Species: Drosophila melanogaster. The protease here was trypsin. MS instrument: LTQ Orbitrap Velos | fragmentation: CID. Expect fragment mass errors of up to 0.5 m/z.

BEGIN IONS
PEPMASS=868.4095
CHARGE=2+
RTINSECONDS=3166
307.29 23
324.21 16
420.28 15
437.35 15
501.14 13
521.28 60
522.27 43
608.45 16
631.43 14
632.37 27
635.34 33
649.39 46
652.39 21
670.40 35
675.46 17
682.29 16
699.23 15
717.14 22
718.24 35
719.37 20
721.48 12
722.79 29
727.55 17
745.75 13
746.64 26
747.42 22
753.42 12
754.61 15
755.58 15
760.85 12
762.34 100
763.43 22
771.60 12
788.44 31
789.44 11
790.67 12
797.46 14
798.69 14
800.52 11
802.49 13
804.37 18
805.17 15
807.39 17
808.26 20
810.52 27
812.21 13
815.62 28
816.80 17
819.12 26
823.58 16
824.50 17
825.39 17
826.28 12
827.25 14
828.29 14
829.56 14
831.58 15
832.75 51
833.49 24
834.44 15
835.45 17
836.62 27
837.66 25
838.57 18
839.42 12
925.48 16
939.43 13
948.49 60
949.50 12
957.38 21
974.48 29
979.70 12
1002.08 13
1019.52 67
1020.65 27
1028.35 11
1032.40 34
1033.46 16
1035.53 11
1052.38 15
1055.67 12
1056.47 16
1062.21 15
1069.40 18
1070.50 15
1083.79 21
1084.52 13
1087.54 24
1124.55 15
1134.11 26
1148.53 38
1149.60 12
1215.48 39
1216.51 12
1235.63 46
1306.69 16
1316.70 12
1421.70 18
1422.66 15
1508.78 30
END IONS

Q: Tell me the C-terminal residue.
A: Lysine (K)

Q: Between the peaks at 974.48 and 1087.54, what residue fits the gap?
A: The spacing comes out at 113.06. That corresponds to leucine or isoleucine (L/I), residue mass 113.08.

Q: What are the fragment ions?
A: 307.29 is y2, 420.28 is y3, 521.28 is y4, 649.39 is y5, 762.34 is y6, 948.49 is y7, 1019.52 is y8, 1148.53 is y9, 1235.63 is y10, 1306.69 is y11, 1421.70 is y12, 1508.78 is y13, 501.14 is b5, 788.44 is b8, 974.48 is b9, 1087.54 is b10, 1215.48 is b11, 1316.70 is b12, 699.23 is b7-18, 957.38 is b9-17, 1069.40 is b10-18, 763.43 is y6+i, 789.44 is b8+i, 949.50 is y7+i, 1020.65 is y8+i, 1149.60 is y9+i, 1216.51 is b11+i, 1422.66 is y12+i

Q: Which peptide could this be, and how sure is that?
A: NLSDASEAE(cam)LQTIC(cam)K
Probability: 90%
Close rivals: -

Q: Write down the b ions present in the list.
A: b5, b8, b9, b10, b11 and b12.

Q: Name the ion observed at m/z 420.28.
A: m/z 420.28 is labelled y3, which refers to the last 3 residues (ICK), charge 1+.

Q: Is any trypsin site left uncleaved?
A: None.